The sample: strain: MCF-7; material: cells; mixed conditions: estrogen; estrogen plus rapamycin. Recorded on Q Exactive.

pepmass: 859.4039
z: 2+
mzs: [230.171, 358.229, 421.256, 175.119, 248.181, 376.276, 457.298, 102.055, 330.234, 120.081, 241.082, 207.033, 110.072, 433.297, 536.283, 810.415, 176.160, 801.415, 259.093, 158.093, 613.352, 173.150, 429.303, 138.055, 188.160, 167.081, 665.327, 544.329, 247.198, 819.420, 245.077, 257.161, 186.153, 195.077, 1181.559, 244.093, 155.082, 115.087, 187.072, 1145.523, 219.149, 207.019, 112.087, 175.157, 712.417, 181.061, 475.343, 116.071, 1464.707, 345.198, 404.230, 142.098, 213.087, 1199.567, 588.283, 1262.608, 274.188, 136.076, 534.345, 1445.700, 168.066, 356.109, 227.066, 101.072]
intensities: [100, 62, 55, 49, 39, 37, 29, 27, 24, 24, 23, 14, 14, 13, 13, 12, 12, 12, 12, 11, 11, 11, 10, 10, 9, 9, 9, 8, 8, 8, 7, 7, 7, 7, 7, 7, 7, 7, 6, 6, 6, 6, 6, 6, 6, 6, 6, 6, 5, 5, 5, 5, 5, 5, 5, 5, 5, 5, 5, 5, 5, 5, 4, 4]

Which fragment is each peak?
Q immonium 101.07
E immonium 102.06
R-NH3 immonium 112.09
F immonium 120.08
y1-NH3 158.09
y1 175.12
int. ED-H2O 227.07
whole tag 230.17
int. EE-H2O 241.08
int. NE 244.09
int. ED 245.08
y2-NH3 257.16
int. EE 259.09
y2 274.19
a1 330.23
b1 358.23
y3-NH3 404.23
y3 421.26
a2 429.30
b2 457.30
y4 536.28
b3 544.33
b4-H3PO4 613.35
y5 665.33
b5-H3PO4 712.42
b9-H3PO4 1199.57
y11-H3PO4 1262.61

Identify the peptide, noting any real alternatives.
(+229.16)-QVSS(+79.97)VNEEDFVR (0.95); (+229.16)-QVS(+79.97)SVNEEDFVR (0.05)
The peaks do not settle the modification site.